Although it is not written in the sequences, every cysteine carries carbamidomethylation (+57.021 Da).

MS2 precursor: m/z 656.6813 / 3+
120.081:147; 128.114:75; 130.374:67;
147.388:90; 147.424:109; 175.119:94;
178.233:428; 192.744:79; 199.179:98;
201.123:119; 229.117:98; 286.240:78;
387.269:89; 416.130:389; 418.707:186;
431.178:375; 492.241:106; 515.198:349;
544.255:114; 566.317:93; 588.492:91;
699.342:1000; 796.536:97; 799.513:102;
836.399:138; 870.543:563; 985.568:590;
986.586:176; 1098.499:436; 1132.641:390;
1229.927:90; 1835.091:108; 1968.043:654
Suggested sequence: RDEAVQHFN(+0.98)ALLADLVR (prob. 90%)
PTMs: deamidation on N9; Elemental formula: C86H138N26O27; Error: -0.2 ppm; Explained intensity: 62%; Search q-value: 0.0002
Peak annotations: 699.342 b6 | 1968.043 precursor | 985.568 y9 | 870.543 y8 | 1098.499 b9 | 1132.641 y10 | 418.707 b7^2 | 120.081 Imm-F | 836.399 b7 | 201.123 int. DL-CO | 492.241 b8^2 | 799.513 y7 | 229.117 int. DL | 175.119 y1 | 387.269 y3

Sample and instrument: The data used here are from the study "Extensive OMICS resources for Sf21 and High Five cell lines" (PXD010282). Organisms in this study: Spodoptera frugiperda and Trichoplusia ni. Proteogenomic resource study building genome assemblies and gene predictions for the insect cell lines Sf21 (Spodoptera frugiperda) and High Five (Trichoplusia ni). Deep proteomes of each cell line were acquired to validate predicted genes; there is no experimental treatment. The sample: strain: High Five; material: cells; extract: tryptic peptides, high pH reversed-phase prefractionated; method: MaxQuant Andromeda peak list, HCD FTMS. Proteins were digested with trypsin. Where isotope peaks gave a fragment's charge, it was converted to its singly charged m/z.